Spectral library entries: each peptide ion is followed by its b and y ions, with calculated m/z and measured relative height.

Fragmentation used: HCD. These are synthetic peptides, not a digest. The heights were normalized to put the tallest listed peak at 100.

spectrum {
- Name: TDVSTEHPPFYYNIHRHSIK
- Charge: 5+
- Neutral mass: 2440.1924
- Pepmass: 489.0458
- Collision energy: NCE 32
Mass | I | assignment
147.113 | 14 | y1+
217.082 | 44 | b2+
260.197 | 4 | y2+
316.150 | 4 | b3+
347.229 | 5 | y3+
389.228 | 12 | y6++
445.770 | 8 | y7++
484.288 | 5 | y4+
502.791 | 14 | y8++
525.612 | 5 | y12+++
557.963 | 23 | y13+++
584.323 | 21 | y9++
603.650 | 10 | y14+++
640.389 | 7 | y5+
646.664 | 3 | y15+++
665.854 | 16 | y10++
680.346 | 8 | y16+++
709.357 | 32 | y17+++
739.389 | 9 | y11++
770.332 | 3 | b7+
777.448 | 13 | y6+
787.915 | 32 | y12++
836.441 | 100 | y13++
890.532 | 3 | y7+
904.971 | 5 | y14++
1004.575 | 4 | y8+
1111.505 | 3 | b10+
}

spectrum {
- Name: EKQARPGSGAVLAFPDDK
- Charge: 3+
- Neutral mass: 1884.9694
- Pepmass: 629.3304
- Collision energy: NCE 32
Mass | I | assignment
147.113 | 11 | y1+
258.145 | 4 | b2+
262.140 | 43 | y2+
311.148 | 1 | y5++
377.167 | 8 | y3+
386.203 | 6 | b3+
474.219 | 100 | y4+
491.757 | 12 | b10++
541.291 | 11 | b11++
597.833 | 7 | b12++
613.342 | 4 | b5+
621.288 | 38 | y5+
633.352 | 9 | b13++
637.325 | 2 | y13++
692.325 | 45 | y6+
706.886 | 4 | b14++
715.375 | 4 | y14++
750.894 | 23 | y15++
805.409 | 37 | y7+
814.923 | 44 | y16++
878.971 | 1 | y17++
904.477 | 7 | y8+
911.469 | 2 | b9+
982.506 | 11 | b10+
1032.536 | 2 | y10+
1081.575 | 9 | b11+
1194.659 | 2 | b12+
1265.696 | 2 | b13+
1273.642 | 2 | y13+
}

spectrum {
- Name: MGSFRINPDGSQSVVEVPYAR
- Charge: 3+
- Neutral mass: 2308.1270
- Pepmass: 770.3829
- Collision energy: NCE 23
Mass | I | assignment
175.119 | 5 | y1+
417.229 | 5 | y7++
506.272 | 59 | y4+
538.253 | 5 | b10++
581.769 | 8 | b11++
605.341 | 30 | y5+
645.798 | 19 | b12++
689.314 | 38 | b13++
692.355 | 5 | b6+
734.383 | 59 | y6+
738.849 | 27 | b14++
752.376 | 14 | y14++
788.383 | 19 | b15++
806.398 | 32 | b7+
809.397 | 3 | y15++
833.452 | 100 | y7+
852.904 | 16 | b16++
902.438 | 5 | b17++
903.451 | 3 | b8+
932.520 | 19 | y8+
1018.477 | 11 | b9+
1019.552 | 32 | y9+
1075.499 | 5 | b10+
1162.531 | 11 | b11+
1290.590 | 5 | b12+
1377.622 | 3 | b13+
1476.690 | 3 | b14+
}

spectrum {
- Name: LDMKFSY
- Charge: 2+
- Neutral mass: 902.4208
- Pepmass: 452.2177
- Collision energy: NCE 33
Mass | I | assignment
182.081 | 97 | y1+
229.118 | 96 | b2+
269.113 | 44 | y2+
360.159 | 7 | b3+
416.182 | 32 | y3+
488.254 | 3 | b4+
544.277 | 100 | y4+
635.322 | 11 | b5+
675.317 | 84 | y5+
722.354 | 14 | b6+
790.344 | 78 | y6+
}